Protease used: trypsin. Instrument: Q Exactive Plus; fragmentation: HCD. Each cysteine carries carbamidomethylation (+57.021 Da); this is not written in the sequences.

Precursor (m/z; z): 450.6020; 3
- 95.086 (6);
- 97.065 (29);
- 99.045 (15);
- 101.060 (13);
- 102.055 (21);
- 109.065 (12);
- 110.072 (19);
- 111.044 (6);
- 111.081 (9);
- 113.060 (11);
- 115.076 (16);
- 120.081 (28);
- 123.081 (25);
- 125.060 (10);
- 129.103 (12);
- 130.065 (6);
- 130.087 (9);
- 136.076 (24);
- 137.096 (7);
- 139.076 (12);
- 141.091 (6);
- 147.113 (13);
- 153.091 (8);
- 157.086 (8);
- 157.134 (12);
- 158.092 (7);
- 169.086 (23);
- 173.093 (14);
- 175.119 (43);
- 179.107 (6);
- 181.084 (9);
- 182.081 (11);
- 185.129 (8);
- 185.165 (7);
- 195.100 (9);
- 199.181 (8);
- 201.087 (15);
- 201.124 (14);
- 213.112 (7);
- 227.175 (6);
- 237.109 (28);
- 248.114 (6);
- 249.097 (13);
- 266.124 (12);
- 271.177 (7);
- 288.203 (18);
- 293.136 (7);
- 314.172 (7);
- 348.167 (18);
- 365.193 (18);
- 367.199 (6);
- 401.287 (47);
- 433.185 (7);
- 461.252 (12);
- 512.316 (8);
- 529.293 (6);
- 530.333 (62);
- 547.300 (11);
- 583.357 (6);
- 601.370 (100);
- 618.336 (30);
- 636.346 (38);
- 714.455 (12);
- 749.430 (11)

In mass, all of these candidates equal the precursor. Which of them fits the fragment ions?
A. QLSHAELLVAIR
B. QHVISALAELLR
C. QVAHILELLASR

Selected: B, QHVISALAELLR. Ion matches (b and y): 2 for A, 10 for B and 1 for C.

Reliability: 0.99
What each peak is:
y1	175.119
y2	288.203
y3	401.287
y4	530.333
y5	601.370
y6	714.455
b2	266.124
b3	365.193
b6	636.346
b7	749.430
y1-NH3	158.092
y2-NH3	271.177
y4-H2O	512.316
y5-H2O	583.357
b2-H2O	248.114
b2-NH3	249.097
b3-NH3	348.167
b4-NH3	461.252
b5-H2O	547.300
b6-H2O	618.336
int(AL-CO)	157.134
int(AE-CO)	173.093
int(AL)	185.129
int(LL-CO)	199.181
int(AE)	201.087
int(IS)	201.124
int(LL)	227.175
int(LAE)	314.172
imm. E	102.055
imm. H	110.072